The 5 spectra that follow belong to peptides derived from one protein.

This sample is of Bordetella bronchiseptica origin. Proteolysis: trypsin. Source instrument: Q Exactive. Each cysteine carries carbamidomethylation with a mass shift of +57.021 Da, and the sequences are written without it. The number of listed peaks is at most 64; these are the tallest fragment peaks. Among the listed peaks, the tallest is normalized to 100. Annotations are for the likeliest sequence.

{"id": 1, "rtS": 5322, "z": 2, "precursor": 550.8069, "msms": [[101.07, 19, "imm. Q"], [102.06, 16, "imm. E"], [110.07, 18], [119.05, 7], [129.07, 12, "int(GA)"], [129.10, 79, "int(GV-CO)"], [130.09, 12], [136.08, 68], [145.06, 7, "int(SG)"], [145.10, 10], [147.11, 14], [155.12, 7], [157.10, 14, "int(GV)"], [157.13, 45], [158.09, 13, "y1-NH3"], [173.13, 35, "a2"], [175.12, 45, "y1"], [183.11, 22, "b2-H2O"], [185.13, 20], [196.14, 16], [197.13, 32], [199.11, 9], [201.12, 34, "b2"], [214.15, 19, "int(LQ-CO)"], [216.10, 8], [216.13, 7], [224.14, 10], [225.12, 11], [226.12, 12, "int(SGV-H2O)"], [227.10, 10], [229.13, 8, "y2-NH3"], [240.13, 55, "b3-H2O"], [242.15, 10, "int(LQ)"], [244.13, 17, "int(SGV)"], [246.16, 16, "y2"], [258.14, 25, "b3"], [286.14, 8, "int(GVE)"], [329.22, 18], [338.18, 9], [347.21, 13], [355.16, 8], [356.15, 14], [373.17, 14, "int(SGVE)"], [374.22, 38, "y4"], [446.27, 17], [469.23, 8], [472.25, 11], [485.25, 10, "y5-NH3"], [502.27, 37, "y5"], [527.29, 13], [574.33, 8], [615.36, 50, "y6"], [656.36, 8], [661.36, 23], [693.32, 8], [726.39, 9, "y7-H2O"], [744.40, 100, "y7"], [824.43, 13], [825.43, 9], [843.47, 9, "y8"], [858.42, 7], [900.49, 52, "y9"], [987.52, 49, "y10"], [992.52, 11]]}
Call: LSGVELQGAAR
Match probability: 0.99
Apparently also in the isolation window: ALVEKDPAYSQVTAR (3+, m/z 549.96): b2 185.13 | y3 347.21 | y4 446.27 | y5 574.33 | b6 656.36 | y6 661.36 | y9 992.52

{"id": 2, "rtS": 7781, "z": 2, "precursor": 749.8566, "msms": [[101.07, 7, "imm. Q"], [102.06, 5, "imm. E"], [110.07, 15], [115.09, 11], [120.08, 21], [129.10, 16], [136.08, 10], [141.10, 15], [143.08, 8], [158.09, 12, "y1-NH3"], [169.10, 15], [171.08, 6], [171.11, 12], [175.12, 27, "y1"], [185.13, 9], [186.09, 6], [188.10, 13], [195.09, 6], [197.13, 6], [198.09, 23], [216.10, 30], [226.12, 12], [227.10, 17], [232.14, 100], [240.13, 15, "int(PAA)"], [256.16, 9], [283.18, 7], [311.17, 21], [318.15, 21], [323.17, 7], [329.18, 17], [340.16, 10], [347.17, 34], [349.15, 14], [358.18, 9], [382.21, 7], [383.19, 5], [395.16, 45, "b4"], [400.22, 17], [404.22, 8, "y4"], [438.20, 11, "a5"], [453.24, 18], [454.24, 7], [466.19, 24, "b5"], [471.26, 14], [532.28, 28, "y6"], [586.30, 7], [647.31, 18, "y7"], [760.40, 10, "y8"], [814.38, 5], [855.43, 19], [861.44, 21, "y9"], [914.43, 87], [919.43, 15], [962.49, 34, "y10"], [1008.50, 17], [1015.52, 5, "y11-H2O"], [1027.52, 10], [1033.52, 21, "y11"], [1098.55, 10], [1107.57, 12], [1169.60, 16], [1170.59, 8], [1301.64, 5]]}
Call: [-17.0265]-QGEPAATTLDGATGAR
Match probability: 0.98

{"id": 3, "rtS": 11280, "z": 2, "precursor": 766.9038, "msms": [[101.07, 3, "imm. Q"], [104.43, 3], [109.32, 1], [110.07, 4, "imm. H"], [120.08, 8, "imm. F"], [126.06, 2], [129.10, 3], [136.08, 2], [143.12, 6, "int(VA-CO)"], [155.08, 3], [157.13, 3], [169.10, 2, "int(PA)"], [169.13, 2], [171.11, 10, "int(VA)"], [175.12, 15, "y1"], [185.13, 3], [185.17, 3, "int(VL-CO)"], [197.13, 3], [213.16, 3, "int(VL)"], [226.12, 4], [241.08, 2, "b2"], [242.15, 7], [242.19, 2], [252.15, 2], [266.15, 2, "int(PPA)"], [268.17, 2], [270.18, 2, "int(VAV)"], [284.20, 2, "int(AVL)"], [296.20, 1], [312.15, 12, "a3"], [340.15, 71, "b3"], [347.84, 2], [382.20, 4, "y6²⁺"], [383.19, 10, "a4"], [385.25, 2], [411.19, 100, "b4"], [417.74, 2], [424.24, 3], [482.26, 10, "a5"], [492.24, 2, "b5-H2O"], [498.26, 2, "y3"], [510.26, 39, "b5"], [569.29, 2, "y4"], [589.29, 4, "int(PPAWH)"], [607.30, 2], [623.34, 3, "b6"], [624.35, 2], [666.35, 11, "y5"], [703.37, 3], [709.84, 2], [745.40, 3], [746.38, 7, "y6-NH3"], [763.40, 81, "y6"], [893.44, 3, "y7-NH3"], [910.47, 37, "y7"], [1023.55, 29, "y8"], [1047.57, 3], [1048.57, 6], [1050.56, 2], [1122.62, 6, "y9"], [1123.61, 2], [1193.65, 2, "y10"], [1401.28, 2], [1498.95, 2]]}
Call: [-17.0265]-QEVAVLFPPAWHR
Match probability: 0.99

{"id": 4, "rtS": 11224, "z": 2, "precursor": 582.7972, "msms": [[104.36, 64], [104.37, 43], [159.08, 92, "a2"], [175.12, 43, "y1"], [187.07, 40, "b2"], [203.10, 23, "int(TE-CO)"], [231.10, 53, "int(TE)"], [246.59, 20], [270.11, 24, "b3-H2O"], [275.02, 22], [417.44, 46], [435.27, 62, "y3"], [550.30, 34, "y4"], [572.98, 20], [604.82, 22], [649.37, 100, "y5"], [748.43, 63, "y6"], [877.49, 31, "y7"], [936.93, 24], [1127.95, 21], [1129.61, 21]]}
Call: DATEVVDFLR
Match probability: 0.99

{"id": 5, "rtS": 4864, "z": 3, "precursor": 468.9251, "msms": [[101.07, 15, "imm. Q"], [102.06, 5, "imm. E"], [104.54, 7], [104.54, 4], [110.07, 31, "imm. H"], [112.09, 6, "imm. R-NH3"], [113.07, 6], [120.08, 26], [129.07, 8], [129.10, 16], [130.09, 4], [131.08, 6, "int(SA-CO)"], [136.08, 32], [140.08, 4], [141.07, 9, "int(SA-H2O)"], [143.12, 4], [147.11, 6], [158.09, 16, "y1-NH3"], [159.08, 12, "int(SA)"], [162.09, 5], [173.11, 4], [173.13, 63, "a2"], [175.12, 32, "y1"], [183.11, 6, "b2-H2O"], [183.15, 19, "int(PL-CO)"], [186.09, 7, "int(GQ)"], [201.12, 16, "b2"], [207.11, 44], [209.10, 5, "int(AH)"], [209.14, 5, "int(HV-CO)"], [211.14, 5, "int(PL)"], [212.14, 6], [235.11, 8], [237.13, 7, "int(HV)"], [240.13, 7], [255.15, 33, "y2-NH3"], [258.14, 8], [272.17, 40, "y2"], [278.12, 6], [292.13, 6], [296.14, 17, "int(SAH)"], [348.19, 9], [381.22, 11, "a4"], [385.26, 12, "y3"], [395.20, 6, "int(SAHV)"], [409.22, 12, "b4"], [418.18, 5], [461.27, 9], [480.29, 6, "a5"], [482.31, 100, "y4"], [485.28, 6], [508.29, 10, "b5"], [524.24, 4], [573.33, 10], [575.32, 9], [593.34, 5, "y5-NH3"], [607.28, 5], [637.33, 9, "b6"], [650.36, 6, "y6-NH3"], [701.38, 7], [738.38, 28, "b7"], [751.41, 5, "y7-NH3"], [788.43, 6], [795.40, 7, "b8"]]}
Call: LSAHVETGQPLPR
Match probability: 0.99

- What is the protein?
  oligopeptidase A (L490_2331, A0ABR4RG06).

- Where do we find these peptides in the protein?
  LSGVELQGAAR (141-151), DATEVVDFLR (290-299), LSAHVETGQPLPR (516-528), QEVAVLFPPAWHR (580-592), QGEPAATTLDGATGAR (632-647).

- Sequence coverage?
  63 of 686 residues; coverage 9%.